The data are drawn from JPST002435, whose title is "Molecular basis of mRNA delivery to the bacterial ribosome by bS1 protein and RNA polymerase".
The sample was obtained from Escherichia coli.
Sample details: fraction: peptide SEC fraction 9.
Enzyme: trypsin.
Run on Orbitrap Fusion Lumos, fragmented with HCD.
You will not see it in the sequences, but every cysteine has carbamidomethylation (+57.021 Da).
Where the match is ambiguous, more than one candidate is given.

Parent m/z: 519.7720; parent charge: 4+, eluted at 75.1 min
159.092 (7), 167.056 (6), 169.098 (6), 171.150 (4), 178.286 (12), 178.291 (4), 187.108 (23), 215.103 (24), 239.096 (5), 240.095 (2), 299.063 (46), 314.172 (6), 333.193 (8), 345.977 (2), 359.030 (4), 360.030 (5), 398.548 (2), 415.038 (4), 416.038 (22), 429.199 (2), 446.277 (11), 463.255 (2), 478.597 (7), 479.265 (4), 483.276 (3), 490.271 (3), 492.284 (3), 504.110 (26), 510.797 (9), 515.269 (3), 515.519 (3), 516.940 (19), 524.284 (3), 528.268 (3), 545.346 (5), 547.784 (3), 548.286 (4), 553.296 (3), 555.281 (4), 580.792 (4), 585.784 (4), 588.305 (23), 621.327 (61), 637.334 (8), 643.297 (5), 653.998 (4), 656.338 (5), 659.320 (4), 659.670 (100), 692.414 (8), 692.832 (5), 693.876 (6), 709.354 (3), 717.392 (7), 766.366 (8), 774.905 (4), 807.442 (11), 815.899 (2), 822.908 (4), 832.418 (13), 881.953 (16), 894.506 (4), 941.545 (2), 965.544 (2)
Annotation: 159.092 imm W, 187.108 a2, 215.103 b2, 314.172 b3, 333.193 y2, 429.199 int. DVVD, 446.277 y3, 478.597 y11^3, 515.269 precursor-H2O^4, 515.519 precursor-NH3^4, 516.940 y12^3, 528.268 b5, 545.346 y4, 555.281 y13^3, 588.305 y14^3, 621.327 y15^3, 643.297 b6, 659.670 y16^3, 692.414 y5, 692.832 b12^2, 717.392 y11^2, 766.366 b13^2, 774.905 y12^2, 807.442 y6, 815.899 b14^2, 832.418 y13^2, 881.953 y14^2
Candidate: VDVVDDKRNPMDFVLWK
Confidence: 99%
Not ruled out: nothing close
PTMs: none
Precursor mass error: +3.8 ppm
Share of listed intensity explained: 62%
Bond coverage: 11 of 16
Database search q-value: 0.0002
Neutral mass: 2075.059 Da
Residues whose order the peaks leave open: K7-M11, W16-K17